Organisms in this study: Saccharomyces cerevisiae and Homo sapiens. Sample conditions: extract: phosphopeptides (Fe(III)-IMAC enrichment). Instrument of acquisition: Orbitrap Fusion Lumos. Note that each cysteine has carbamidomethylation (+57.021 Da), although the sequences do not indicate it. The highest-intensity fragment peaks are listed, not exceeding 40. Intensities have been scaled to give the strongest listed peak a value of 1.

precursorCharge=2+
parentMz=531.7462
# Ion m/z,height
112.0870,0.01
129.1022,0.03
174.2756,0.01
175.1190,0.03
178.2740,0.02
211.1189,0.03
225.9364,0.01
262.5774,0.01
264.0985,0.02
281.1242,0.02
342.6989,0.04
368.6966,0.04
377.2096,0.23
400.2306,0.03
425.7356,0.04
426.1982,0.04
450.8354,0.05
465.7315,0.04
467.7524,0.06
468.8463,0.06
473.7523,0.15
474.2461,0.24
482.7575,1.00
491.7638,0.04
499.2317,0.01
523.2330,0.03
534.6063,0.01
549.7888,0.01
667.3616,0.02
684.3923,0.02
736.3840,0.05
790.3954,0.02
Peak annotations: R-NH3 immonium (112.09), y1 (175.12), b3-H3PO4 (281.12), y5++ (342.70), y6-H3PO4++ (377.21), y3 (400.23), y7-H3PO4++ (425.74), y6++ (426.20), prec-H3PO4++ (482.76), prec-NH3++ (523.23), y5-NH3 (667.36), y5 (684.39), b7-H3PO4 (790.40)
Leading candidate: NPS[+79.9663]QRPQR
Confidence: 0.99
Modifications: phosphorylation on S3
Molecular formula: C39H68N17O16P
Calculated monoisotopic mass: 1061.4768 Da
Error: +1.0 ppm
Neutral mass: 1061.478 Da